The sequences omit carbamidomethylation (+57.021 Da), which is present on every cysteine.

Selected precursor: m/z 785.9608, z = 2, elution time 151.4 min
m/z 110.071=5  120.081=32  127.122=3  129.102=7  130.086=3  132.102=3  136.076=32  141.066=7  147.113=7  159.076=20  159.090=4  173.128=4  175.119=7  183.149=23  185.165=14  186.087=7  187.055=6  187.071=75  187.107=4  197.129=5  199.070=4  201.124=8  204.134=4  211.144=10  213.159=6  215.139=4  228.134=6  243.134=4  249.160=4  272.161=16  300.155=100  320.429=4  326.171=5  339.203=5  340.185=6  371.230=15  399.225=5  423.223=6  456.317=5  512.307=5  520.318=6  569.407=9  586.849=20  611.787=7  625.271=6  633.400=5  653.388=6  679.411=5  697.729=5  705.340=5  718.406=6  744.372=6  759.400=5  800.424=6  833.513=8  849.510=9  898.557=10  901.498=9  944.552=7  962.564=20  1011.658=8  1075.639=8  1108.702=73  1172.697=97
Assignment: GELVPLETVLM(+15.99)LLK (confident, 99%)
Elemental formula: C72H127N15O21S
Monoisotopic mass: 1569.9052 Da
Precursor mass error: +1.2 ppm
Explained intensity: 71%
Species: Mytilus edulis
Measured neutral mass: 1569.907 Da
Labelled peaks:
ion	m/z
b(3)	300.155
y(10)	1172.697
b(2)	187.071
y(10)-64	1108.702
internal PL-28	183.149
a(2)	159.076
y(10)^2+	586.849
y(8)	962.564
a(3)	272.161
a(4)	371.230
internal LV-28	185.165
internal PL	211.144
y(8)-64	898.557
y(7)	833.513
internal TV	201.124
y(9)	1075.639
y(8)-18	944.552
y(1)	147.113
y(1)-18	129.102
internal LV	213.159
y(4)	520.318
internal PLE	340.185
internal PLETVL	653.388
y(5)	633.400
b(4)	399.225
internal VP	197.129
y(4)-64	456.317
internal EL-28	215.139
internal TV-28	173.128
internal EL	243.134
y(1)-17	130.086

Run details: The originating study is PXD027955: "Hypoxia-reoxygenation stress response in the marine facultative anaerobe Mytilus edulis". The sample material stems from Mytilus edulis. The study tests how isolated mitochondria of the blue mussel respond to acute hypoxia-reoxygenation stress (10 min anoxia then 15 min reoxygenation) compared with normoxic controls. Enriched mitochondrial phosphoproteins were analysed by label-free LC-MS/MS in five biological replicates per condition. Sample conditions: material: digestive gland mitochondria; extract: phosphoprotein enrichment; treatment: hypoxia-reoxygenation (10 min anoxia, 15 min reoxygenation). The peptides come from proteins digested with trypsin. The instrument was Q Exactive.